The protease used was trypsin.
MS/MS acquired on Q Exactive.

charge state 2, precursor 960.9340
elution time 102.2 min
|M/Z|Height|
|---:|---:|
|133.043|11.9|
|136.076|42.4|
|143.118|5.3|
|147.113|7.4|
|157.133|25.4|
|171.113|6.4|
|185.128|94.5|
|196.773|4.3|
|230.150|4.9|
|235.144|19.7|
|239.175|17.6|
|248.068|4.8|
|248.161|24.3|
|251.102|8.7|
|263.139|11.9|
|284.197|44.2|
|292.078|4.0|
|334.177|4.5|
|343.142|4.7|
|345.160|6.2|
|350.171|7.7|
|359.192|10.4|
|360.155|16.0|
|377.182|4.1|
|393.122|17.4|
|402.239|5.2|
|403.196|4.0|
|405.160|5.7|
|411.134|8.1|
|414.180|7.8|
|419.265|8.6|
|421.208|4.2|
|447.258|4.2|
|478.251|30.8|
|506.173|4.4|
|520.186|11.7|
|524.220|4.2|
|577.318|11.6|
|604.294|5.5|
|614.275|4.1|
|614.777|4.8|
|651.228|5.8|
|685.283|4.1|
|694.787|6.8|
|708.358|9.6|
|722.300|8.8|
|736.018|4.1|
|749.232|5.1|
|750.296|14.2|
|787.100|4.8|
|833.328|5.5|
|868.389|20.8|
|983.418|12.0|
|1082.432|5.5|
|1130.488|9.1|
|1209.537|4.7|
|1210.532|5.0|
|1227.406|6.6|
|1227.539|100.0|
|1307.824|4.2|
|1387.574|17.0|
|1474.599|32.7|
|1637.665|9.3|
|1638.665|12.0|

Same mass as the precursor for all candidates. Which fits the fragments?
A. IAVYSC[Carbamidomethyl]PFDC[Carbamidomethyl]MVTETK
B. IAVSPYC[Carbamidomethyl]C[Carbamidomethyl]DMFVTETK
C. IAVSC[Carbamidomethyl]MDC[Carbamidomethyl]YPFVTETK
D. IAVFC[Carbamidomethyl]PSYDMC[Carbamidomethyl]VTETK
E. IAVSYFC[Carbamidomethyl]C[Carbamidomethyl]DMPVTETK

A.

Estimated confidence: 99%
Fragment annotation:
y1	147.11
y2	248.16
y4	478.25
y5	577.32
y6	708.36
y7	868.39
y8	983.42
y9	1130.49
y10	1227.54
y10^2	614.28
y11	1387.57
y12	1474.60
y13	1637.67
b2	185.13
b3	284.20
b4	447.26
y2-H2O	230.15
y3-H2O	359.19
y10-H2O	1209.54
y11-H2O^2	685.28
a2	157.13
a4	419.27
int(AV-CO)	143.12
int(AV)	171.11
int(VY-CO)	235.14
int(SC[Carbamidomethyl])	248.07
int(YS)	251.10
int(VY)	263.14
int(C[Carbamidomethyl]M)	292.08
int(AVY)	334.18
int(VYS)	350.17
int(PFD)	360.16
int(YSC[Carbamidomethyl]-H2O)	393.12
int(C[Carbamidomethyl]PF)	405.16
int(YSC[Carbamidomethyl])	411.13
int(AVYS)	421.21
int(DC[Carbamidomethyl]MV)	506.17
int(C[Carbamidomethyl]PFD)	520.19
int(PFDC[Carbamidomethyl]M)	651.23
int(PFDC[Carbamidomethyl]MV)	750.30
Imm-C(cam)	133.04
Imm-Y	136.08
y10^2+i	614.78
y10-H2O+i	1210.53
y13+i	1638.67